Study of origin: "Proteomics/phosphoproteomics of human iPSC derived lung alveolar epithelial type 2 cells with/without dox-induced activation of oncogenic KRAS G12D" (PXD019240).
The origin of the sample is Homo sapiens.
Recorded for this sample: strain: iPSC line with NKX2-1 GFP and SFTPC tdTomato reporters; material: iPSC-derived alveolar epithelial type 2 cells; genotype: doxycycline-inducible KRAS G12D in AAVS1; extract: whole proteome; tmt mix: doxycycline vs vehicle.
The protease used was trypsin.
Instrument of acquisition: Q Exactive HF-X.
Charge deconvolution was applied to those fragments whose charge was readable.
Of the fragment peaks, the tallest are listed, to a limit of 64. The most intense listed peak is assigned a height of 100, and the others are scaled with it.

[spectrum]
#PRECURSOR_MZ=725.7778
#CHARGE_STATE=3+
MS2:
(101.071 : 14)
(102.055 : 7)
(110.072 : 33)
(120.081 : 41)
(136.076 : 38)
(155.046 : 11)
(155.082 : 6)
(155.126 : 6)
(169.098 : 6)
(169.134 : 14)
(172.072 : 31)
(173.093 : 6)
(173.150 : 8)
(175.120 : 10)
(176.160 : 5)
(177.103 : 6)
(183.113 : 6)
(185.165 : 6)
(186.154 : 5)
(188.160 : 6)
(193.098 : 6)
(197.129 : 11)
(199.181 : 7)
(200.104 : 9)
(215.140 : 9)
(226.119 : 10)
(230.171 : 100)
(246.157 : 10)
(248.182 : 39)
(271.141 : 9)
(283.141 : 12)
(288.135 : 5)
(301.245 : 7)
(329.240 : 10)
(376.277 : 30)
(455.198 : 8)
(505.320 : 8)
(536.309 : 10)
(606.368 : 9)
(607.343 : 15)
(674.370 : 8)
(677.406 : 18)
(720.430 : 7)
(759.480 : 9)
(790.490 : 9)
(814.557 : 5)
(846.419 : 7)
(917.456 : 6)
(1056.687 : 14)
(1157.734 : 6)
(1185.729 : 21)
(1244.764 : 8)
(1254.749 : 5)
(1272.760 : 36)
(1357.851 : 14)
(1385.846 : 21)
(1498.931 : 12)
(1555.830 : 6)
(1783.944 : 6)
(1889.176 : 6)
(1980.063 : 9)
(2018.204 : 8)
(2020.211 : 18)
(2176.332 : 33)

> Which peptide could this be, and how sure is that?
[+229.1629]-VQK[+229.1629]LEESLLATEK[+229.1629], probability 99%

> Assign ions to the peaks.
{"immonium Q": 101.071, "immonium E": 102.055, "whole tag": 230.171, "a1": 301.245, "b1": 329.240, "y1": 376.277, "y2": 505.320, "y3": 606.368, "y4": 677.406, "y5": 790.490, "b3": 814.557, "b5": 1056.687, "a6": 1157.734, "b6": 1185.729, "a7": 1244.764, "b7-H2O": 1254.749, "b7": 1272.760, "a8": 1357.851, "b8": 1385.846, "b9": 1498.931}

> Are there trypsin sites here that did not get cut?
Yes; the enzyme missed 1, after K3.

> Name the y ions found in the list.
y1, y2, y3, y4 and y5.